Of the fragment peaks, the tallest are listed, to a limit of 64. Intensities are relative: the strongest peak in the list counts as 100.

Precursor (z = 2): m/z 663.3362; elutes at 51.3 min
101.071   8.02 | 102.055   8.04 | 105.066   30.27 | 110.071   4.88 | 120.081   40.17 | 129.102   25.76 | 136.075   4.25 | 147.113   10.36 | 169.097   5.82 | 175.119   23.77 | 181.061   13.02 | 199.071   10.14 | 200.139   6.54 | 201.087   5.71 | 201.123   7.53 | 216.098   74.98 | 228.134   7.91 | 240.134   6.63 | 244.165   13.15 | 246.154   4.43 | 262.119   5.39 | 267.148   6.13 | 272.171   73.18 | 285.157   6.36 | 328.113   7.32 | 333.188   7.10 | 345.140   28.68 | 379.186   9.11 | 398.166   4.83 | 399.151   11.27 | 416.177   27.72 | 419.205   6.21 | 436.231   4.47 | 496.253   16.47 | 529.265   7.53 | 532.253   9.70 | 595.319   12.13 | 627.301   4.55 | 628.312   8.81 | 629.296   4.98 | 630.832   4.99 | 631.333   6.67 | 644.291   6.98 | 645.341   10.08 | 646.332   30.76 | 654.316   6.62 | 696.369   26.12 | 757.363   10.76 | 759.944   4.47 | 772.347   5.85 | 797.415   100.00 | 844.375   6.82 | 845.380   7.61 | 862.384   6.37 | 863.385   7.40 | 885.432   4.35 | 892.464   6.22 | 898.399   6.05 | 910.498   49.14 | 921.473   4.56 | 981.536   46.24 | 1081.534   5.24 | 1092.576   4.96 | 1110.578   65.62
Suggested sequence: SQEAITTVYSAR
Confidence: firm
Close rivals: none
Modified residues: none
Elemental formula: C56H92N16O21
Calculated monoisotopic mass: 1324.6623 Da
Precursor mass error: -3.4 ppm
Bonds covered: 10 of 11
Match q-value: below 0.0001
Neutral mass: 1324.658 Da
Order not fixed by the main ion series: S1-Q2
What each peak is:
797.42 y7
216.10 b2
1110.58 y10
910.50 y8
981.54 y9
345.14 b3
416.18 b4
696.37 y6
175.12 y1
496.25 y4
595.32 y5
399.15 b4-NH3
199.07 b2-NH3
102.06 imm. E
101.07 imm. Q
201.12 int. TV
529.27 b5
328.11 b3-NH3
333.19 y3
201.09 int. EA
1092.58 y10-H2O
398.17 b4-H2O
246.15 y2
136.08 imm. Y

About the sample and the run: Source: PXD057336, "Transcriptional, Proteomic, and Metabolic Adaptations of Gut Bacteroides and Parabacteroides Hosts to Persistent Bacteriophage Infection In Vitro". The enzyme used for digestion was trypsin. For these measurements the instrument was Orbitrap Exploris 480 and fragmentation was done by HCD.